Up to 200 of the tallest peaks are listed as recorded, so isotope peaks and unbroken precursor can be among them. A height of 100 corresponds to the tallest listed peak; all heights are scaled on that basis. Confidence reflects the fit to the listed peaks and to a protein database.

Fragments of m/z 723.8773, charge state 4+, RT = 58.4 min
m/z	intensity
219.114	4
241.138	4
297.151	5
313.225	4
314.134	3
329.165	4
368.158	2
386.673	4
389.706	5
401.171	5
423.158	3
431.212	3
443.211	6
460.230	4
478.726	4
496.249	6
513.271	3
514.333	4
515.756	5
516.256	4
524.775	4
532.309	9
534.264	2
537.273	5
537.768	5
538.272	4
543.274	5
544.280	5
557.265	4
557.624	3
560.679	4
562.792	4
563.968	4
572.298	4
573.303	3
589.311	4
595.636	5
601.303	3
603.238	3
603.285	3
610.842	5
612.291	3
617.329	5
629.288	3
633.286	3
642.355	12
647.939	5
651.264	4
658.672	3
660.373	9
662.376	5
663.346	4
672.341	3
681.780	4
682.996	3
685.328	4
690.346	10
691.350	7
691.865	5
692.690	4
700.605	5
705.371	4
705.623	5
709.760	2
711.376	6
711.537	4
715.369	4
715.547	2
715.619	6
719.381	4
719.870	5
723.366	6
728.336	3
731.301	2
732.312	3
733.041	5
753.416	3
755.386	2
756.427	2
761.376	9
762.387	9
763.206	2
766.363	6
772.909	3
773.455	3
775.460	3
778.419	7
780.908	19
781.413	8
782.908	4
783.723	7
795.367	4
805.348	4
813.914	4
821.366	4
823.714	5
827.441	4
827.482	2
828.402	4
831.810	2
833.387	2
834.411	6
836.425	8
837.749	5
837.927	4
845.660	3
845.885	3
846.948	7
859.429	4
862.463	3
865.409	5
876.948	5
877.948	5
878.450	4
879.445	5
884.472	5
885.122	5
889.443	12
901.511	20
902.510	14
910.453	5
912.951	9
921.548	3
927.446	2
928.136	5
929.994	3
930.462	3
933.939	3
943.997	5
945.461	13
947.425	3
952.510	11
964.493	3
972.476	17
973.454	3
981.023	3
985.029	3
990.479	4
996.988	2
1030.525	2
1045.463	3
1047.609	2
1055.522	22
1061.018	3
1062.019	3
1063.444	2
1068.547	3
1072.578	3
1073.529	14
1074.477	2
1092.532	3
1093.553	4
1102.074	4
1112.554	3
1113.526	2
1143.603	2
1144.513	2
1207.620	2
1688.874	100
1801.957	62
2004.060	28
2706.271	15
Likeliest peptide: KIDDAFAQTTIQGDRYPAQIQQTVGK
ID confidence: about even, 60%
Other possibilities: KIDDAFAQTTIQGDRYPAQLQQTVGK [less likely, 30%]
Leucine and isoleucine cannot be told apart here.
Assignments (top candidate): internal AF (219.114), y(5) (532.309), b(10)-H2O 2+ (537.273), b(5) (543.274), y(6)-H2O (642.355), y(6) (660.373), b(6)-H2O (672.341), b(6) (690.346), b(6) 13C (691.350), y(19) 3+ (711.376), parent-H2O 4+ (719.381), y(7)-NH3 (756.427), b(7) (761.376), y(7) (773.455), y(14) 2+ (780.908), y(14) 2+ 13C (781.413), y(15)-NH3 2+ (836.425), y(8)-NH3 (884.472), b(8) (889.443), y(8) (901.511), y(8) 13C (902.510), b(9)-H2O (972.476), b(9)-NH3 (973.454), b(9) (990.479), b(10)-H2O (1073.529), y(20)-NH3 2+ (1093.553), y(20) 2+ (1102.074), y(15) (1688.874), y(16) (1801.957), y(18) (2004.060)

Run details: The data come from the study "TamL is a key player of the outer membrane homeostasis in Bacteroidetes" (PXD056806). Species of origin: Flavobacterium johnsoniae. The study asks what the TamA-like lipoprotein TamL does in the Bacteroidota Flavobacterium johnsoniae, using an IPTG-controlled TamL depletion strain. Cells were grown with IPTG (TamL expressed) or without it (TamL depleted), and outer membrane fractions and outer membrane vesicles were compared by label-free proteomics, with lipidomics and pull-downs as further analyses. Sample details: medium: CYE medium. The protease here was trypsin. Measurements were performed with timsTOF Pro as the instrument.